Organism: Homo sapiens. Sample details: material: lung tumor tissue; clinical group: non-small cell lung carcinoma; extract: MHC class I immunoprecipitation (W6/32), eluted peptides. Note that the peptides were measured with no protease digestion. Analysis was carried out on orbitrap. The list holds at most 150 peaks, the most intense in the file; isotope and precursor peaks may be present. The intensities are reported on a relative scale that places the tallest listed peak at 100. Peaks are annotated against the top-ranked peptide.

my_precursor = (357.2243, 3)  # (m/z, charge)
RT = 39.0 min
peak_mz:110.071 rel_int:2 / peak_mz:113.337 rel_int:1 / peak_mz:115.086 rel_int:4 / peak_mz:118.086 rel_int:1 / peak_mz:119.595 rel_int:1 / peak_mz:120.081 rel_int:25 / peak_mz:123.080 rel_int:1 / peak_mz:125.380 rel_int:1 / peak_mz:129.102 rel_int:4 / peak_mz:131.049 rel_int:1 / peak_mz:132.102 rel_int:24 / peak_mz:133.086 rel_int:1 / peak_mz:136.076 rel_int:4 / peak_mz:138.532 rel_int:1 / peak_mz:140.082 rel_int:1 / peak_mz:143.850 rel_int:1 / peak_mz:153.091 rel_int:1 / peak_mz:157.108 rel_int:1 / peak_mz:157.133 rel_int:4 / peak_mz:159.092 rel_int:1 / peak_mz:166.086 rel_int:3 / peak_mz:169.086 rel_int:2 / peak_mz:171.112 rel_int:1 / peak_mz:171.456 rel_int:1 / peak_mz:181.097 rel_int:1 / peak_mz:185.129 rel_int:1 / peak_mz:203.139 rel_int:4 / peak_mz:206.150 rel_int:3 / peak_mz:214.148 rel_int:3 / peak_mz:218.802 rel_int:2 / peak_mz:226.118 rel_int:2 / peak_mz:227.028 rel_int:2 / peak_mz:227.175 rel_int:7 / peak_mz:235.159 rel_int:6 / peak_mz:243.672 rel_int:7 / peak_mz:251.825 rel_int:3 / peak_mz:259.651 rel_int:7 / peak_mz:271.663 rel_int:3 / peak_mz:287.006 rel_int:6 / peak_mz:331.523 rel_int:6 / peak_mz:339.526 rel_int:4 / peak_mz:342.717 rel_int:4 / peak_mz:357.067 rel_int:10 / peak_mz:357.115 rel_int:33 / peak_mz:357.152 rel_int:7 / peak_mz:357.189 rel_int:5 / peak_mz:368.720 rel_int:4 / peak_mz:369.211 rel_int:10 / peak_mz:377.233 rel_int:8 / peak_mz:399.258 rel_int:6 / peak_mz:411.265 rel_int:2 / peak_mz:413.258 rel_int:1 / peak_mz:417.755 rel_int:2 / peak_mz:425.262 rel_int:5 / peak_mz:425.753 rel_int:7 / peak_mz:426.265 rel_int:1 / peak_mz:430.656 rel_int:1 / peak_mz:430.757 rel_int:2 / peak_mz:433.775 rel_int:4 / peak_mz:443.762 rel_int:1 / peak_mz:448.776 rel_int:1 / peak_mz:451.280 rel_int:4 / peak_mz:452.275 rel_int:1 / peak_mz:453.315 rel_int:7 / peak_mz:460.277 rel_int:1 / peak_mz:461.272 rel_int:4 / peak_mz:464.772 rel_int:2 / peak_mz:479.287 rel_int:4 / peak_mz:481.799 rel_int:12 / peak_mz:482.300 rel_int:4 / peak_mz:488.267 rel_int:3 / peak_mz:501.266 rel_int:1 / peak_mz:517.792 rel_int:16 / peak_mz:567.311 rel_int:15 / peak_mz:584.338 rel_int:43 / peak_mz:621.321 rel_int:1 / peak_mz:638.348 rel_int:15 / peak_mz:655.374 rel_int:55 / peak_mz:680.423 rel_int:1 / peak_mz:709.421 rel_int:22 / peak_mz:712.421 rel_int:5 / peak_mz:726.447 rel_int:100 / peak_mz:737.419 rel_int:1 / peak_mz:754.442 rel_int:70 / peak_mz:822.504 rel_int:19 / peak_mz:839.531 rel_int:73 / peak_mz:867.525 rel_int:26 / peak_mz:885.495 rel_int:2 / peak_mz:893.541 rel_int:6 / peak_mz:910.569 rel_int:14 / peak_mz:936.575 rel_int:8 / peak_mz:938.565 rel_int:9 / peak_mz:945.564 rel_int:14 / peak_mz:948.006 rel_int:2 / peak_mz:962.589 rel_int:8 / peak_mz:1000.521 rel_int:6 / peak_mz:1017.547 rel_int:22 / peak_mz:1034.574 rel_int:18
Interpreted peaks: 726.447 a6 | 839.531 a7 | 754.442 b6 | 655.374 b5 | 584.338 b4 | 867.525 b7 | 132.102 y1 | 567.311 b4-NH3 | 638.348 b5-NH3 | 910.569 a8 | 369.211 b6-NH3^2 | 938.565 b8 | 425.753 b7-NH3^2 | 235.159 b3^2 | 425.262 b7-H2O^2 | 461.272 b8-NH3^2 | 368.720 b6-H2O^2 | 203.139 y2 | 737.419 b6-NH3 | 157.108 b2^2 | 185.129 y2-H2O
Candidate: RRRDAVIAL
Assignment confidence: very strong, 99%
Not ruled out: none
Modified residues: none; Monoisotopic mass: 1068.6516 Da; Error: -0.5 ppm; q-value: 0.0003; Observed mass: 1068.651 Da; Residues whose order the peaks leave open: none